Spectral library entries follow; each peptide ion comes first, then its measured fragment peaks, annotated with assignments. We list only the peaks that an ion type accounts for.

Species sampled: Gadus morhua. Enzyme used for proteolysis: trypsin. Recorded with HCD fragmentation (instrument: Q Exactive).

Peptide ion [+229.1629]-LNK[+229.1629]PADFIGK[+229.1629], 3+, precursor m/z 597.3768
[
m/z 120.081 intensité 11 "immonium F"
m/z 230.170 intensité 100 "whole tag"
m/z 315.259 intensité 9 "a1"
m/z 343.254 intensité 15 "b1"
m/z 376.276 intensité 26 "y1"
m/z 407.781 intensité 17 "b3 2+"
m/z 433.297 intensité 39 "y2"
m/z 457.297 intensité 12 "b2"
m/z 491.828 intensité 9 "b5 2+"
m/z 546.381 intensité 17 "y3"
m/z 549.340 intensité 77 "b6 2+"
m/z 622.873 intensité 13 "b7 2+"
m/z 693.450 intensité 42 "y4"
m/z 724.438 intensité 13 "y9 2+"
m/z 808.480 intensité 12 "y5"
m/z 976.566 intensité 34 "y7"
]
Certainty: 0.99

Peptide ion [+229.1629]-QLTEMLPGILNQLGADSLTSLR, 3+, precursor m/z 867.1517
[
m/z 155.082 intensité 31 "int(PG)"
m/z 175.119 intensité 19 "y1"
m/z 230.171 intensité 15 "whole tag"
m/z 243.109 intensité 9 "int(NQ)"
m/z 268.166 intensité 24 "int(LPG)"
m/z 358.229 intensité 12 "b1"
m/z 471.314 intensité 11 "b2"
m/z 572.362 intensité 9 "b3"
m/z 623.353 intensité 9 "int(PGILNQ)"
m/z 676.400 intensité 37 "y6"
m/z 701.405 intensité 67 "b4"
m/z 791.427 intensité 12 "y7"
m/z 832.446 intensité 98 "b5"
m/z 862.465 intensité 13 "y8"
m/z 917.535 intensité 10 "a6"
m/z 919.487 intensité 80 "y9"
m/z 945.530 intensité 100 "b6"
m/z 1032.571 intensité 34 "y10"
m/z 1099.604 intensité 29 "b8"
m/z 1160.630 intensité 10 "y11"
m/z 1212.688 intensité 11 "b9"
m/z 1274.672 intensité 19 "y12"
m/z 1387.757 intensité 10 "y13"
]
Certainty: 0.99

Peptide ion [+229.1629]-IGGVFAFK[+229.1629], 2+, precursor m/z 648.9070
[
m/z 120.081 intensité 7 "immonium F"
m/z 230.169 intensité 100 "whole tag"
m/z 315.258 intensité 26 "a1"
m/z 343.253 intensité 22 "b1"
m/z 376.274 intensité 30 "y1"
m/z 400.274 intensité 10 "b2"
m/z 457.296 intensité 18 "b3"
m/z 523.342 intensité 27 "y2"
m/z 528.369 intensité 20 "a4"
m/z 556.364 intensité 27 "b4"
m/z 594.379 intensité 21 "y3"
m/z 675.437 intensité 7 "a5"
m/z 703.432 intensité 22 "b5"
m/z 741.447 intensité 25 "y4"
m/z 746.474 intensité 3 "a6"
m/z 774.469 intensité 24 "b6"
m/z 840.516 intensité 5 "y5"
m/z 893.542 intensité 5 "a7"
m/z 897.537 intensité 9 "y6"
m/z 921.536 intensité 10 "b7"
m/z 954.558 intensité 37 "y7"
]
Certainty: 0.99

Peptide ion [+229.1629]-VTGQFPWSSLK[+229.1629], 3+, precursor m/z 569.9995
[
m/z 120.081 intensité 79 "immonium F"
m/z 159.092 intensité 12 "immonium W"
m/z 230.170 intensité 79 "whole tag"
m/z 256.144 intensité 14 "int(PW-CO)"
m/z 284.139 intensité 11 "int(PW)"
m/z 329.238 intensité 14 "b1"
m/z 376.275 intensité 100 "y1"
m/z 487.308 intensité 12 "b3"
m/z 489.360 intensité 63 "y2"
m/z 576.392 intensité 26 "y3"
m/z 587.371 intensité 20 "a4"
m/z 615.366 intensité 74 "b4"
m/z 663.424 intensité 40 "y4"
m/z 734.440 intensité 19 "a5"
m/z 762.435 intensité 40 "b5"
m/z 849.504 intensité 14 "y5"
]
Certainty: 0.99

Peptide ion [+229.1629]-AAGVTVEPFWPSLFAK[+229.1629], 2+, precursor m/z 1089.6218
[
m/z 159.092 intensité 13 "immonium W"
m/z 230.170 intensité 50 "whole tag"
m/z 245.129 intensité 8 "int(PF)"
m/z 273.213 intensité 13 "a1"
m/z 301.208 intensité 25 "b1"
m/z 344.250 intensité 7 "a2"
m/z 372.245 intensité 21 "b2"
m/z 376.276 intensité 37 "y1"
m/z 429.266 intensité 41 "b3"
m/z 431.208 intensité 7 "int(PFW)"
m/z 447.313 intensité 28 "y2"
m/z 500.340 intensité 23 "a4"
m/z 528.335 intensité 48 "b4"
m/z 594.382 intensité 26 "y3"
m/z 611.372 intensité 12 "b5-H2O"
m/z 629.383 intensité 59 "b5"
m/z 700.457 intensité 12 "a6"
m/z 707.467 intensité 12 "y4"
m/z 710.440 intensité 16 "b6-H2O"
m/z 728.451 intensité 38 "b6"
m/z 794.498 intensité 7 "y5"
m/z 829.498 intensité 9 "a7"
m/z 857.494 intensité 86 "b7"
m/z 891.551 intensité 100 "y6"
m/z 954.547 intensité 7 "b8"
m/z 1073.618 intensité 8 "a9"
m/z 1077.631 intensité 20 "y7"
m/z 1101.615 intensité 22 "b9"
m/z 1259.698 intensité 12 "a10"
m/z 1287.692 intensité 8 "b10"
m/z 1321.751 intensité 42 "y9"
m/z 1450.792 intensité 8 "y10"
]
Certainty: 0.99